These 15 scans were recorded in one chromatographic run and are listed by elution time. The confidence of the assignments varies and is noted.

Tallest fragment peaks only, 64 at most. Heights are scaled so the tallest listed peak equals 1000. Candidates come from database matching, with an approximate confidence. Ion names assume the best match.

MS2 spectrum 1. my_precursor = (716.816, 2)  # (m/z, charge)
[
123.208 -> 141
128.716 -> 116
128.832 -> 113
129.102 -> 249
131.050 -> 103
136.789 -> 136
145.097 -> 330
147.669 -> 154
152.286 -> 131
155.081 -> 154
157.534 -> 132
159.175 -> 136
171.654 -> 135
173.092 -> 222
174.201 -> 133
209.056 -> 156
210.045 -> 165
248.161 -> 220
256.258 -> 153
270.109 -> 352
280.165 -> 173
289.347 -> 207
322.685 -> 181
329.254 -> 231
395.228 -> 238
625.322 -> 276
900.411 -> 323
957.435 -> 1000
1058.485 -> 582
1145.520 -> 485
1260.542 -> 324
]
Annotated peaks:
248.161 → y2 +TK
395.228 → y3 +F
625.322 → y5 +TE
900.411 → y7 +C[Propionamide]T
957.435 → y8 +G
1058.485 → y9 +T
1145.520 → y10 +S
1260.542 → y11 +D
173.092 → b2 +AT
129.102 → y1-H2O
155.081 → b2-H2O
270.109 → b3-H2O
145.097 → a2
Candidates:
1. ATDSTGC[Propionamide]TTEFTK, 0.75

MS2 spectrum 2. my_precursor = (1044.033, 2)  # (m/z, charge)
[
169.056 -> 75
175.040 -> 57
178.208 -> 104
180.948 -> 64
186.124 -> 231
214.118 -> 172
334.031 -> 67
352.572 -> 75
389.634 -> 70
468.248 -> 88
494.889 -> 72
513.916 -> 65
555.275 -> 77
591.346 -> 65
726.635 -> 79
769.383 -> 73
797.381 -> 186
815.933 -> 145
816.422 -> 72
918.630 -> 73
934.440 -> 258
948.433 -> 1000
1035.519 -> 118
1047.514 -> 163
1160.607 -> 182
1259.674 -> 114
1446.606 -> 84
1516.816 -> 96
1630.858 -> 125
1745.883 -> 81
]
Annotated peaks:
468.248 → y4
555.275 → y5 +S
797.381 → y7 +NQ
934.440 → y8 +H
1047.514 → y9 +L
1160.607 → y10 +L
1259.674 → y11 +V
1516.816 → y13 +KE
1630.858 → y14 +N
815.933 → y14++
1745.883 → y15 +N[Deamidated]
214.118 → b2 +NV
186.124 → a2
1035.519 → parent-NH3++
Candidates:
1. NVQN[Deamidated]NKEVLLHNQSFSSK, 0.85
Intensity explained: 49%
Organism: Flavobacterium johnsoniae
Residues the ladder does not order: N1-V2, K6-E7, N12-Q13, F15-K18

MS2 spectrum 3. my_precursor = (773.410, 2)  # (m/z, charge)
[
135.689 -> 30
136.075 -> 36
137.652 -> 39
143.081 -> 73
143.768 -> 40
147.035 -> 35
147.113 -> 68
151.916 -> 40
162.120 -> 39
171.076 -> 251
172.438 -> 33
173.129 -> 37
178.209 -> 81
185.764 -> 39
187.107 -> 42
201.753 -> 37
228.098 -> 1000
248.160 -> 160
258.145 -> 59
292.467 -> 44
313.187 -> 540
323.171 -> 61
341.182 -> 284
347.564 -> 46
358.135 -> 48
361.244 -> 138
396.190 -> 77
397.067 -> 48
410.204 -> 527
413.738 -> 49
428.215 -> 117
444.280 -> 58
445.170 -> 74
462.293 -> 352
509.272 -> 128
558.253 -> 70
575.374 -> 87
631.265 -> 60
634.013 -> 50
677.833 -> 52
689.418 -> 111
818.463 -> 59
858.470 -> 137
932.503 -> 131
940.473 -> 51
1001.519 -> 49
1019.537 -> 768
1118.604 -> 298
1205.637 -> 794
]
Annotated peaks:
147.113 → y1 +K
248.160 → y2 +T
361.244 → y3 +L
462.293 → y4 +T
575.374 → y5 +I
689.418 → y6 +N
818.463 → y7 +E
932.503 → y8 +N
1019.537 → y9 +S
1118.604 → y10 +V
1205.637 → y11 +S
171.076 → b2 +[Delta:H(2)C(2)]-SG
228.098 → b3 +G
341.182 → b4 +I
428.215 → b5 +S
444.280 → y4-H2O
1001.519 → y9-H2O
323.171 → b4-H2O
410.204 → b5-H2O
509.272 → b6-H2O
143.081 → a2
313.187 → a4
187.107 → SV internal
258.145 → GIS internal
358.135 → NEN internal
445.170 → SNEN internal
Candidates:
1. [Delta:H(2)C(2)]-SGGISVSNENITLTK, 0.85
Intensity explained: 84%
Organism: Flavobacterium johnsoniae
Residues the ladder does not order: S1-G2

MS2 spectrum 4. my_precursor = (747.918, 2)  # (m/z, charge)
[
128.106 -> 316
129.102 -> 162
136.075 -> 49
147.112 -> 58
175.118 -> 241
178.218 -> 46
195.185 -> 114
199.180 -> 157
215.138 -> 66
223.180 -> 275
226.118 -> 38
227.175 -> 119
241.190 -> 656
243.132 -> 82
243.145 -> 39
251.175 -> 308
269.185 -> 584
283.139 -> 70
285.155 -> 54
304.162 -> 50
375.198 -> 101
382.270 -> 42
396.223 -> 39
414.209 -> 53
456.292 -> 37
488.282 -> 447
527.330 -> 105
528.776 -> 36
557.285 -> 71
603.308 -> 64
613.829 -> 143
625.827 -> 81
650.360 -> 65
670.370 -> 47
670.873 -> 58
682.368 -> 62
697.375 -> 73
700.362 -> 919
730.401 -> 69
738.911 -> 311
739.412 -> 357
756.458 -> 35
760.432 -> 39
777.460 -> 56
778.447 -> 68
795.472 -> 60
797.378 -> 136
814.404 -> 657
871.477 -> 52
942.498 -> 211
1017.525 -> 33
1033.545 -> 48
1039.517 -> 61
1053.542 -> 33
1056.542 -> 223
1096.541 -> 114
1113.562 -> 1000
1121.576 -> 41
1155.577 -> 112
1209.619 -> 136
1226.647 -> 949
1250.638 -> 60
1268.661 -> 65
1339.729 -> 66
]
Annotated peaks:
175.118 → y1 +R
304.162 → y2 +E
375.198 → y3 +A
488.282 → y4 +L
603.308 → y5 +D
700.362 → y6 +P
814.404 → y7 +N
942.498 → y8 +K
1056.542 → y9 +N
528.776 → y9++
1113.562 → y10 +G
557.285 → y10++
1226.647 → y11 +I
613.829 → y11++
1339.729 → y12 +L
670.370 → y12++
269.185 → b2 +[Acetyl]-LL
382.270 → b3 +I
795.472 → b7
797.378 → y7-NH3
1039.517 → y9-NH3
1096.541 → y10-NH3
1209.619 → y11-NH3
251.175 → b2-H2O
777.460 → b7-H2O
778.447 → b7-NH3
128.106 → a1
241.190 → a2
738.911 → parent-H2O++
199.180 → LI-CO internal
227.175 → LI internal
243.145 → NK internal
285.155 → IGN internal
414.209 → GNKN internal
670.873 → y12++ M+1
739.412 → parent-H2O++ M+1
Candidates:
1. [Acetyl]-LLIGNKNPDLAER, 0.85
Intensity explained: 82%
Organism: Flavobacterium johnsoniae
Residues the ladder does not order: none

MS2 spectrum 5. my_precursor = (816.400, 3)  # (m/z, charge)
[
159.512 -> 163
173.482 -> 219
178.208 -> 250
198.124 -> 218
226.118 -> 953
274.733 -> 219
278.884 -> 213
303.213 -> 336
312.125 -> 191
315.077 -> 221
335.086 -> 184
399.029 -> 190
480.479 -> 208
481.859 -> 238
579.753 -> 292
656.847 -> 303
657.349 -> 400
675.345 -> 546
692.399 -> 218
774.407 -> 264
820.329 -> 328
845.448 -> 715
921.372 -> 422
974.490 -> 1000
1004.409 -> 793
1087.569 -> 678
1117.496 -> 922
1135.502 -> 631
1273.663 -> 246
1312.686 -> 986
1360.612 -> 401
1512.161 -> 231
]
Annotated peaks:
303.213 → y2 +RK
675.345 → y5 +QED
774.407 → y6 +V
845.448 → y7 +A
974.490 → y8 +E
1087.569 → y9 +I
1312.686 → y11 +PQ
656.847 → y11++
820.329 → b6
921.372 → b7 +T
1135.502 → b9 +TI
1360.612 → b11 +PQ
1004.409 → b8-H2O
1117.496 → b9-H2O
198.124 → PQ-CO internal
226.118 → PQ internal
657.349 → y11++ M+1
Candidates:
1. [Acetyl]-ESYFHNTTIPQIEAVQEDRK, 0.30

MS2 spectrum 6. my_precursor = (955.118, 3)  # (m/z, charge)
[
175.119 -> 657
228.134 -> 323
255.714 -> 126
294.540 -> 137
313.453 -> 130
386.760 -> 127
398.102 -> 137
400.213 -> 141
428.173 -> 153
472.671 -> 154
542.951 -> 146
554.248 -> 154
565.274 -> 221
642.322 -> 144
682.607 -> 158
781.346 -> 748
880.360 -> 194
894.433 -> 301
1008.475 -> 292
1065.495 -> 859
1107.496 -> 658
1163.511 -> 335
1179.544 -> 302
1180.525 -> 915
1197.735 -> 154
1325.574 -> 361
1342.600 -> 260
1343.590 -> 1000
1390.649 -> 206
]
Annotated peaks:
175.119 → y1 +R
565.274 → y4 +TAW[Dioxidation]
781.346 → y6 +SE
894.433 → y7 +I
1008.475 → y8 +N
1065.495 → y9 +G
1179.544 → y10 +N
1342.600 → y11 +Y
228.134 → b2 +IN
1107.496 → b10
554.248 → b10++
1325.574 → y11-NH3
1390.649 → b13-H2O
Candidates:
1. INYDKPSSSDITSLYNGNISETAW[Dioxidation]R, 0.40

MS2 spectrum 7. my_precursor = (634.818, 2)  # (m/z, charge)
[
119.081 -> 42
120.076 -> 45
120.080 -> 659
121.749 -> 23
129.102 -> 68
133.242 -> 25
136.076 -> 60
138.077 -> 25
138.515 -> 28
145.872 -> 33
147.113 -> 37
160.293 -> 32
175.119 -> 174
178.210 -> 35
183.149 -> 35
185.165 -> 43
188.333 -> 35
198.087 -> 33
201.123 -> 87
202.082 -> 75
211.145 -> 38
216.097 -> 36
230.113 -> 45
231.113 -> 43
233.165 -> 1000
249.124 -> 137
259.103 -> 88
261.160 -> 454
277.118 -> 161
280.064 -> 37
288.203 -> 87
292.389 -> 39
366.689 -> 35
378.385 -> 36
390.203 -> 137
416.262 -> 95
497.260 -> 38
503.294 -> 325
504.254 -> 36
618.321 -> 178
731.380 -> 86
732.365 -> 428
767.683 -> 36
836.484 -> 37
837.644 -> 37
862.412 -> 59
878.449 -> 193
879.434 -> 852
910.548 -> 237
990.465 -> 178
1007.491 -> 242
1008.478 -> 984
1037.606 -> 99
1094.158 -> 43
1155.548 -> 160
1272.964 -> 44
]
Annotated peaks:
175.119 → y1 +R
288.203 → y2 +I
416.262 → y3 +Q
503.294 → y4 +S
618.321 → y5 +N[Deamidated]
732.365 → y6 +N
366.689 → y6++
879.434 → y7 +F
1008.478 → y8 +E
1155.548 → y9 +F
261.160 → b2 +LF
390.203 → b3 +E
862.412 → y7-NH3
990.465 → y8-H2O
233.165 → a2
198.087 → SQ-H2O internal
216.097 → SQ internal
249.124 → FE-CO internal
277.118 → FE internal
120.080 → immonium F
Candidates:
1. LFEFNN[Deamidated]SQIR, 0.99
Intensity explained: 74%
Organism: Flavobacterium johnsoniae
Residues the ladder does not order: none

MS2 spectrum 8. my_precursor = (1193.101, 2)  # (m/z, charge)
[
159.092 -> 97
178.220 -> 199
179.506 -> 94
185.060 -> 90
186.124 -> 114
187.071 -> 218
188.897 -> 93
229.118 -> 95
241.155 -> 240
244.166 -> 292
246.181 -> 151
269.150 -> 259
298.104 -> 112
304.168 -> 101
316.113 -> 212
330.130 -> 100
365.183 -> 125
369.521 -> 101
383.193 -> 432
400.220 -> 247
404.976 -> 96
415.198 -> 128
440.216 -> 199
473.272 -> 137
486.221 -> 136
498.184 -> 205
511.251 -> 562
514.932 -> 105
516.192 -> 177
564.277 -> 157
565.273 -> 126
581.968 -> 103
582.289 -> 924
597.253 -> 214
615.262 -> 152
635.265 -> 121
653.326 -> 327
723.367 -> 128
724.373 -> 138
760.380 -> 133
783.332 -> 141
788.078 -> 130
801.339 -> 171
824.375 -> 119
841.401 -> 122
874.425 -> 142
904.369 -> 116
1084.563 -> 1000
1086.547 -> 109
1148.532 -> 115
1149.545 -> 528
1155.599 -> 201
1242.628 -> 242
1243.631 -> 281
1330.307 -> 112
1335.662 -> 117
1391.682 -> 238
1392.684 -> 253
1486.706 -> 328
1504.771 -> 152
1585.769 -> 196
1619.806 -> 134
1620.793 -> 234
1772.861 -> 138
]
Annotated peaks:
246.181 → y2 +VK
723.367 → y6
1149.545 → y10
1391.682 → y13 +GGK
1504.771 → y14 +L
1619.806 → y15 +D
269.150 → b2 +[Delta:H(2)C(2)]-EL
383.193 → b3 +N
511.251 → b4 +Q
582.289 → b5 +A
653.326 → b6 +A
365.183 → b3-H2O
564.277 → b5-H2O
241.155 → a2
330.130 → EEA internal
1392.684 → y13 M+1
Candidates:
1. [Delta:H(2)C(2)]-ELNQAAIDLGGKPEEAAQYDVK, 0.90
Intensity explained: 36%
Organism: Flavobacterium johnsoniae
Residues the ladder does not order: E1-L2, G10-K12, P13-A16, A17-D20, V21-K22

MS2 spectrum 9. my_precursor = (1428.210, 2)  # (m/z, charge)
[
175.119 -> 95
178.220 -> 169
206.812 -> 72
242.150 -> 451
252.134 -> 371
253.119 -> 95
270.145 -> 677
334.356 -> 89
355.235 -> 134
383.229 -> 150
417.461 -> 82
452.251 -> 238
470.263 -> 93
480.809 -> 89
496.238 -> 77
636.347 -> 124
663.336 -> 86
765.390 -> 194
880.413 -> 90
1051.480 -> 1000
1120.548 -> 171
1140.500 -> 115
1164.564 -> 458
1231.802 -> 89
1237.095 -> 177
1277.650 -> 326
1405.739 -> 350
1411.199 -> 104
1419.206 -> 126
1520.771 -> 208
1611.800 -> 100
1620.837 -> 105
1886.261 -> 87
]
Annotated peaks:
175.119 → y1 +R
636.347 → y5
765.390 → y6 +E
880.413 → y7 +D
1051.480 → y9 +GN
1164.564 → y10 +I
1277.650 → y11 +L
1405.739 → y12 +K
1520.771 → y13 +D
1237.095 → y23++
270.145 → b2 +[Acetyl]-NL
383.229 → b3 +I
470.263 → b4 +S
252.134 → b2-H2O
253.119 → b2-NH3
452.251 → b4-H2O
242.150 → a2
355.235 → a3
1419.206 → parent-H2O++
Candidates:
1. [Acetyl]-NLISFTGGSSTEVDKLIGNDELGQYR, 0.40

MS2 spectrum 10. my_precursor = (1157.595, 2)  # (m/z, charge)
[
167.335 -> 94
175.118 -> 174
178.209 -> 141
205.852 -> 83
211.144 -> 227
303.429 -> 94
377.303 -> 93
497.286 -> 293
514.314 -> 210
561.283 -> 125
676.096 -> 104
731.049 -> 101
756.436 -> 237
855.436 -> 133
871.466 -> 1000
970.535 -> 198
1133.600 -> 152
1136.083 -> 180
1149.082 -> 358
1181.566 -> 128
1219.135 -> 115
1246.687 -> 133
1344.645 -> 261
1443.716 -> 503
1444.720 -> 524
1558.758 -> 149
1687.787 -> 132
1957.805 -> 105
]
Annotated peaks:
175.118 → y1 +R
1344.645 → y12
1443.716 → y13 +V
1558.758 → y14 +D
1687.787 → y15 +E
211.144 → b2 +[Delta:H(2)C(2)]-IA
514.314 → b4 +FR
756.436 → b6 +LE
871.466 → b7 +D
970.535 → b8 +V
1133.600 → b9 +Y
1246.687 → b10 +L
561.283 → y5-NH3
497.286 → b4-NH3
1149.082 → parent-NH3++
1444.720 → y13 M+1
Candidates:
1. [Delta:H(2)C(2)]-IAFRLEDVYLTSNSTFANAR, 0.40

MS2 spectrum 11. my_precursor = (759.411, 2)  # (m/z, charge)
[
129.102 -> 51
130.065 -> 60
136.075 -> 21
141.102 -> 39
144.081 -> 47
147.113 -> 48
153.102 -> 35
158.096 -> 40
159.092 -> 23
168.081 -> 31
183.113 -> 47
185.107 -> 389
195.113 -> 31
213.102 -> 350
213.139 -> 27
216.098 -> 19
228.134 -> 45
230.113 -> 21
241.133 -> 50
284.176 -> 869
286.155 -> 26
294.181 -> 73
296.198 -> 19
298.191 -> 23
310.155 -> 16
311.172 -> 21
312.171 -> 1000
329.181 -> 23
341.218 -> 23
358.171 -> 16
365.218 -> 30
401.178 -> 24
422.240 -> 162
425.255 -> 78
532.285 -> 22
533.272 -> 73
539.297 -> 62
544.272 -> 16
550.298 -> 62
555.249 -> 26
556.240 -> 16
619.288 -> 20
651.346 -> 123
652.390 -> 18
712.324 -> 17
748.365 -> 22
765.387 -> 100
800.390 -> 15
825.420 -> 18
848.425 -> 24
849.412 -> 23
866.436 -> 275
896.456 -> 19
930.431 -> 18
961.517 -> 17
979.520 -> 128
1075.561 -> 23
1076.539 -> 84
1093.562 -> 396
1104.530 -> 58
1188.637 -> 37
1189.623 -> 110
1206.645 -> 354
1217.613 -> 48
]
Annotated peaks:
147.113 → y1 +K
294.181 → y2 +F
365.218 → y3 +A
422.240 → y4 +G
550.298 → y5 +Q
651.346 → y6 +T
765.387 → y7 +N
866.436 → y8 +T
979.520 → y9 +L
1093.562 → y10 +N
1206.645 → y11 +I
312.171 → b2 +[Delta:H(2)C(2)]-VW
425.255 → b3 +I
539.297 → b4 +N
129.102 → y1-H2O
533.272 → y5-NH3
748.365 → y7-NH3
848.425 → y8-H2O
849.412 → y8-NH3
961.517 → y9-H2O
1075.561 → y10-H2O
1076.539 → y10-NH3
1188.637 → y11-H2O
1189.623 → y11-NH3
284.176 → a2
216.098 → TN internal
228.134 → IN internal
230.113 → TQ internal
311.172 → NLT-H2O internal
329.181 → NLT internal
341.218 → INL internal
358.171 → TQGA internal
401.178 → NTQG internal
159.092 → immonium W
Candidates:
1. [Delta:H(2)C(2)]-VWINLTNTQGAFK, 0.70

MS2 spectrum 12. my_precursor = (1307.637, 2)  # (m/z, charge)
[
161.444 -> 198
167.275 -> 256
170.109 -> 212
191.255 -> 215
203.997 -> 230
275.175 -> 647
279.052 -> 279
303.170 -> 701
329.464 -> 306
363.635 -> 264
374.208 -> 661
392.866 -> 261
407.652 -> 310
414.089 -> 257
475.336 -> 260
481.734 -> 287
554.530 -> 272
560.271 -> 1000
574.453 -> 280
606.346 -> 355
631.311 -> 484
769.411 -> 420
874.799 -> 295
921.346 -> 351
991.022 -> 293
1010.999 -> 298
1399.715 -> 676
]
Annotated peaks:
606.346 → y6
769.411 → y7 +Y
1399.715 → y13
303.170 → b2 +[Delta:H(2)C(2)]-IY
374.208 → b3 +A
560.271 → b5 +AD
631.311 → b6 +A
275.175 → a2
Candidates:
1. [Delta:H(2)C(2)]-IYAADAINNQDPGEAYIYSLTGTK, 0.40

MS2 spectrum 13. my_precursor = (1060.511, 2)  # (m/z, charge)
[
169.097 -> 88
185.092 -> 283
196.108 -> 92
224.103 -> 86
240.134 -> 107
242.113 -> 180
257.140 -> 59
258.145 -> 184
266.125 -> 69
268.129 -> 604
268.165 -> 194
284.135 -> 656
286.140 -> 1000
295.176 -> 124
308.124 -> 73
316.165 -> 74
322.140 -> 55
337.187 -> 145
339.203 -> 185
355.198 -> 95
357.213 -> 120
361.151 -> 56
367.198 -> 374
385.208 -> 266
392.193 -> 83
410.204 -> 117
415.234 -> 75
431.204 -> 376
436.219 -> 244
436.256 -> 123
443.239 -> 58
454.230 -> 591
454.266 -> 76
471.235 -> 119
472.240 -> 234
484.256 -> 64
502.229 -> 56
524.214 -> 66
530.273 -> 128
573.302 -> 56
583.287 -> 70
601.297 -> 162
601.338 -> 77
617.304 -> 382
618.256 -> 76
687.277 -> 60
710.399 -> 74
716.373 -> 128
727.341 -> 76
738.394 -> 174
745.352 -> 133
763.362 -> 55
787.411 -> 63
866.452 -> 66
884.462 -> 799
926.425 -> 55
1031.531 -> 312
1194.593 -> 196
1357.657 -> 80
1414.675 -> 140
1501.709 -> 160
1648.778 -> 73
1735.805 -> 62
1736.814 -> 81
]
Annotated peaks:
284.135 → y2 +HQ
431.204 → y3 +F
530.273 → y4 +V
617.304 → y5 +S
716.373 → y6 +V
787.411 → y7 +A
884.462 → y8 +P
1031.531 → y9 +F
1194.593 → y10 +Y
1357.657 → y11 +Y
1414.675 → y12 +G
1501.709 → y13 +S
1648.778 → y14 +F
1735.805 → y15 +S
185.092 → b2 +[Delta:H(2)C(2)]-TG
286.140 → b3 +T
385.208 → b4 +V
472.240 → b5 +S
763.362 → b8 +FSG
926.425 → b9 +Y
266.125 → y2-H2O
866.452 → y8-H2O
268.129 → b3-H2O
367.198 → b4-H2O
454.230 → b5-H2O
601.297 → b6-H2O
745.352 → b8-H2O
258.145 → a3
357.213 → a4
169.097 → PA internal
268.165 → PAV internal
308.124 → SGY internal
316.165 → FPA internal
322.140 → SFS internal
355.198 → PAVS internal
415.234 → FPAV internal
454.266 → PAVSV internal
471.235 → SVFH internal
601.338 → PAVSVF internal
1736.814 → y15 M+1
Candidates:
1. [Delta:H(2)C(2)]-TGTVSFSGYYFPAVSVFHQ, 0.85
Intensity explained: 78%
Organism: Flavobacterium johnsoniae
Residues the ladder does not order: T1-G2, H18-Q19

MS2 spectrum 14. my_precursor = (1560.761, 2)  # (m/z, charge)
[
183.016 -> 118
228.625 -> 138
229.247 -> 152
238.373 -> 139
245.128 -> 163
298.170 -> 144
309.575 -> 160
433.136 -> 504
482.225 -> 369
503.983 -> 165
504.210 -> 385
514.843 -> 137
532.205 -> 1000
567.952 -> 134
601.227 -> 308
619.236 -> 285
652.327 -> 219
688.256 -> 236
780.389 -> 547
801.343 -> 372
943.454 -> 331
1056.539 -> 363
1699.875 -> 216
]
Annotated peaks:
482.225 → y4
652.327 → y6 +GI
780.389 → y8 +GA
943.454 → y9 +Y
1056.539 → y10 +L
433.136 → b4
532.205 → b5 +V
619.236 → b6 +S
601.227 → b6-H2O
688.256 → b7-H2O
801.343 → b8-H2O
504.210 → a5
245.128 → PF internal
Candidates:
1. YN[Ammonia-loss]GDVSSLASPFVTLTDSNILYGAGIGYDK, 0.35

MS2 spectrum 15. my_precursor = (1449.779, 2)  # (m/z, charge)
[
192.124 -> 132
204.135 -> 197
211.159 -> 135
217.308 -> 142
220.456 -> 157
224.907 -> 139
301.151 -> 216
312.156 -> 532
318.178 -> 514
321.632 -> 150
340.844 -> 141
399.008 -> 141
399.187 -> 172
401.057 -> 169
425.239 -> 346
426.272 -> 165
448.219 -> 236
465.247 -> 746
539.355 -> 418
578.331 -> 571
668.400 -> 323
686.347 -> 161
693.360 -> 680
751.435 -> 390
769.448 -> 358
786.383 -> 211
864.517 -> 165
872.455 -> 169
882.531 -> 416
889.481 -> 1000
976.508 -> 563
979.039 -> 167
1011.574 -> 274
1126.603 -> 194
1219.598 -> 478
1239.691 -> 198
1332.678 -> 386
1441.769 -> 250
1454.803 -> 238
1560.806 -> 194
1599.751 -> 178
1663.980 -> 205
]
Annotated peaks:
204.135 → y2 +GK
318.178 → y3 +N
465.247 → y4 +F
578.331 → y5 +I
693.360 → y6 +D
889.481 → y8 +PV
976.508 → y9 +S
1219.598 → y11 +NE
1332.678 → y12 +L
426.272 → b4
539.355 → b5 +L
668.400 → b6 +E
769.448 → b7 +T
882.531 → b8 +I
1011.574 → b9 +E
301.151 → y3-NH3
448.219 → y4-NH3
872.455 → y8-NH3
751.435 → b7-H2O
864.517 → b8-H2O
312.156 → PVD internal
399.187 → SPVD internal
425.239 → PVDI internal
Candidates:
1. [Delta:H(2)C(2)]-KLSALETIENLTNLLNESPVDIFNGK, 0.85
Intensity explained: 74%
Organism: Flavobacterium johnsoniae
Residues the ladder does not order: K1-A4, N10-L14, N16-E17, P19-V20, G25-K26

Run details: The sample was prepared from Flavobacterium johnsoniae UW101. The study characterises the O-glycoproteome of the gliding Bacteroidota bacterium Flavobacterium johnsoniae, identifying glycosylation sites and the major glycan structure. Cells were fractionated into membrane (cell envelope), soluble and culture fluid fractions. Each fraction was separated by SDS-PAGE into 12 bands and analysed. Recorded for this sample: strain: UW101; extract: SDS-PAGE gel bands, trypsin digest. For digestion, trypsin was used. Acquired on Orbitrap Fusion Lumos.